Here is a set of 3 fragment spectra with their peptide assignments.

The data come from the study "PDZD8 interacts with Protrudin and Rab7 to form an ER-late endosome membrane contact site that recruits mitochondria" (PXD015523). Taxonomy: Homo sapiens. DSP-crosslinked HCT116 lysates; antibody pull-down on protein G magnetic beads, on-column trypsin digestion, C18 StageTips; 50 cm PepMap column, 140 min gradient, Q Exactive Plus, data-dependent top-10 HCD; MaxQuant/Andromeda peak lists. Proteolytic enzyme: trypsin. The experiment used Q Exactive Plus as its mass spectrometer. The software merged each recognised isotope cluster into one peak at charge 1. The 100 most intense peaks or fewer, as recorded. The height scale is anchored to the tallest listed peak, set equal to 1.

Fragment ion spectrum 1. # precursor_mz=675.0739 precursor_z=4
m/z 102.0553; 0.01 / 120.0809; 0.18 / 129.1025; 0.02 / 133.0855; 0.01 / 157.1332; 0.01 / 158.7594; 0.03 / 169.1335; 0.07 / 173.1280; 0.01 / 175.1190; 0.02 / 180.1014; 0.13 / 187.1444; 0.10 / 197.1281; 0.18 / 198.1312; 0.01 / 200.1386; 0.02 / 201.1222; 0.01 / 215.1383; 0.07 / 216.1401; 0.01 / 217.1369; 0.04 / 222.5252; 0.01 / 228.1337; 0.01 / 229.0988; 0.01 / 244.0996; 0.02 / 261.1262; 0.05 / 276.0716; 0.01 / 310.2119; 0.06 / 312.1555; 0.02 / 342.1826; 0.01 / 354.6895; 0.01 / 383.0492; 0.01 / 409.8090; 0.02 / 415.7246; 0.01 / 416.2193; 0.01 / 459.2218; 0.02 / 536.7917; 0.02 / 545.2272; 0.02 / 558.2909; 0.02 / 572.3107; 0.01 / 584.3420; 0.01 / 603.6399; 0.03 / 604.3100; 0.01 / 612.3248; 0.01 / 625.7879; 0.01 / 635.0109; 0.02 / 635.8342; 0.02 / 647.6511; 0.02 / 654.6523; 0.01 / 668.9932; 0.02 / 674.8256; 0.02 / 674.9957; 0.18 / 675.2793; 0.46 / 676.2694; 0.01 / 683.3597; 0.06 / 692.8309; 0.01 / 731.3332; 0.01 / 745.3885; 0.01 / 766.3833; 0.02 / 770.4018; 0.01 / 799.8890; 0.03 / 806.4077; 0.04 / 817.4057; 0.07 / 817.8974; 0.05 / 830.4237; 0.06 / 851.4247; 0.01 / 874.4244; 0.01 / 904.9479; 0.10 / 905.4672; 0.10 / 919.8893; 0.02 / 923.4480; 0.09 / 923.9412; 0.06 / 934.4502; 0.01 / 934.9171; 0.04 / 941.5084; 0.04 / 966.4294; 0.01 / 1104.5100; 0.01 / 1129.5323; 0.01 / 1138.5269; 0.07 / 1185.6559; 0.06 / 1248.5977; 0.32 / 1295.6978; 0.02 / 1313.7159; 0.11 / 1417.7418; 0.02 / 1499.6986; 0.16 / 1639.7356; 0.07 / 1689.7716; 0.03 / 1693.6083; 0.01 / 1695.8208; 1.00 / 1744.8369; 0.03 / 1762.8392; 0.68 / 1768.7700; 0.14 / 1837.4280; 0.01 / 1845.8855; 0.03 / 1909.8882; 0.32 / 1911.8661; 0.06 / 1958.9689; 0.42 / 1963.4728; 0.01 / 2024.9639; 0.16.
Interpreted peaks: y1 175.1190, y11 1248.5977, y14 1639.7356, y15 1768.7700, b6 612.3248, b7 683.3597, b7++ 342.1826, b8 830.4237, b8++ 415.7246, immonium E 102.0553, immonium F 120.0809
Hits:
1) RGGPPFAFVEFEDPRDAEDAVYGR (0.90)
Monoisotopic mass: 2696.2619 Da

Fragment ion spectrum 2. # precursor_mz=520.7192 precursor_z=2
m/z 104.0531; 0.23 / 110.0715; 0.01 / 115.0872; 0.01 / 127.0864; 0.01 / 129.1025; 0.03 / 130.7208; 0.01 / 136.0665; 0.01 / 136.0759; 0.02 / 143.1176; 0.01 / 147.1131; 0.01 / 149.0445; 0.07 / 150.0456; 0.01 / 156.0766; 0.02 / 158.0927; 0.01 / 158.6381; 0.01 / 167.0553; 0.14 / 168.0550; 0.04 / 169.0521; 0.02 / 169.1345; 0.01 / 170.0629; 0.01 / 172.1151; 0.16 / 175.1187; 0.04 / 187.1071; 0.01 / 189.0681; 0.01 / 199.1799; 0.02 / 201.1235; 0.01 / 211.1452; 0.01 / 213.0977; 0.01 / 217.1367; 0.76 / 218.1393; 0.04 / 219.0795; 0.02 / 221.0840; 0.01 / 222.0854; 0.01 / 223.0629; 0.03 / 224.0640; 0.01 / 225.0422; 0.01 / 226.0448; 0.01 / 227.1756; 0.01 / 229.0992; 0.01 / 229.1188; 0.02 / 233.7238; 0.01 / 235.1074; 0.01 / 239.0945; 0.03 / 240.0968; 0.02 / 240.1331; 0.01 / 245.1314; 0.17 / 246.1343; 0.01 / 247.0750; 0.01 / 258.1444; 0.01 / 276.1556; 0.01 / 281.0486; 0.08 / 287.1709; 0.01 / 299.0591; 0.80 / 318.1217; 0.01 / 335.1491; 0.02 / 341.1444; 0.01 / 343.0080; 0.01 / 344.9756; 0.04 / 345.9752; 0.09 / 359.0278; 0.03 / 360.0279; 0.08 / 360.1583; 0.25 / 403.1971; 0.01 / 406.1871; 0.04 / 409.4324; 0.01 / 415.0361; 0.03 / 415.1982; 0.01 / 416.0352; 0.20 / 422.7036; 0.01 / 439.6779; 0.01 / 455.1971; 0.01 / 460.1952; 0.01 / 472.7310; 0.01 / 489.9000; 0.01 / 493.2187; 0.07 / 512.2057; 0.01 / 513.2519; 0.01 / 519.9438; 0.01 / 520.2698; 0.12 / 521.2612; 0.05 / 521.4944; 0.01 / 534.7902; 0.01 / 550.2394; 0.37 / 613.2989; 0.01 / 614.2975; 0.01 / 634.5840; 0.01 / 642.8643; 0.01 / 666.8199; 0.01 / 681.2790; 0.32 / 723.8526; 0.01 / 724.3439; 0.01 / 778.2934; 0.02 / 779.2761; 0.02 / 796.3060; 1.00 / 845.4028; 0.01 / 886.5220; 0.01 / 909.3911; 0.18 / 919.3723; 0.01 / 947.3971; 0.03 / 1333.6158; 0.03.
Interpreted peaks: y1 175.1187, y2 335.1491, y3 406.1871, y4 493.2187, y5 550.2394, y6 681.2790, y6++ 341.1444, y7 796.3060, y8 909.3911, y8++ 455.1971, b2 245.1314, b3 360.1583, y1-NH3 158.0927, y2-NH3 318.1217, y7-H2O 778.2934, y7-NH3 779.2761, a2 217.1367, p-NH3++ 512.2057, internal MG 189.0681, internal ID-CO 201.1235, internal DM-CO 219.0795, internal ID 229.1188, internal DM 247.0750, immonium M 104.0531, a2 13C 218.1393, b2 13C 246.1343
Hits:
1) MIDMGSAC(cam)R (0.99)
Monoisotopic mass: 1039.4249 Da

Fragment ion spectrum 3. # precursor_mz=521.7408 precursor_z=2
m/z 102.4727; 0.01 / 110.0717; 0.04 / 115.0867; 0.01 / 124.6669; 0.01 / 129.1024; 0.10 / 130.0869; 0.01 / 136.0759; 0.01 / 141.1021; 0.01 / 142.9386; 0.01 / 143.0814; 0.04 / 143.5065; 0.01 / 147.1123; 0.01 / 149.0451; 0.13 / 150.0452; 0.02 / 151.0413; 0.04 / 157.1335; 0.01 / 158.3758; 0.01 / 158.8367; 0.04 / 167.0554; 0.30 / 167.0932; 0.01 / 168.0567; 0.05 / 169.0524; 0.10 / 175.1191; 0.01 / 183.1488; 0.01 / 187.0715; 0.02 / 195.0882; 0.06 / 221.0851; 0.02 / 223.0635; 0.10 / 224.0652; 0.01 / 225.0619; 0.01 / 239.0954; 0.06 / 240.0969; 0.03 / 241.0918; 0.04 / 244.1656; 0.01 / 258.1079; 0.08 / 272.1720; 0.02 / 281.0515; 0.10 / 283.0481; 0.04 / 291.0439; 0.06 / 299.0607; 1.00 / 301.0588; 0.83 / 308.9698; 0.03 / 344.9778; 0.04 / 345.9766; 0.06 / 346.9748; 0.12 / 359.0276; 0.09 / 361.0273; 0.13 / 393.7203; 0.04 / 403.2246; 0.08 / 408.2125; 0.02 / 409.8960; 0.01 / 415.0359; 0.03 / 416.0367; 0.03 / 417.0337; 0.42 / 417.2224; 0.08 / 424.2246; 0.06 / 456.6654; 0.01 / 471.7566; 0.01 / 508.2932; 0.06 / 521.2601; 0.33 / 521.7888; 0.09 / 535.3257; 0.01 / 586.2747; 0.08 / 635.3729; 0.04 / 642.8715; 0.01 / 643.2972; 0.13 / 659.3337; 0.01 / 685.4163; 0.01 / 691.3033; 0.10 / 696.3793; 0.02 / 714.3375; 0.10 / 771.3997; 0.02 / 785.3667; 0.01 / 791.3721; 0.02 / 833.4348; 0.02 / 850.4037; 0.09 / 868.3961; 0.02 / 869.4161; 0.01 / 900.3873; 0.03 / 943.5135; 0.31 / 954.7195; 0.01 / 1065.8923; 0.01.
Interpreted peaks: y1 175.1191, y2 272.1720, y5 586.2747, y6 643.2972, y7 714.3375, y8 785.3667, y9 900.3873, b2 143.0814, b3 258.1079, a2 115.0867
Hits:
1) AADAAGPGC(cam)PR (0.90)
Monoisotopic mass: 1041.4662 Da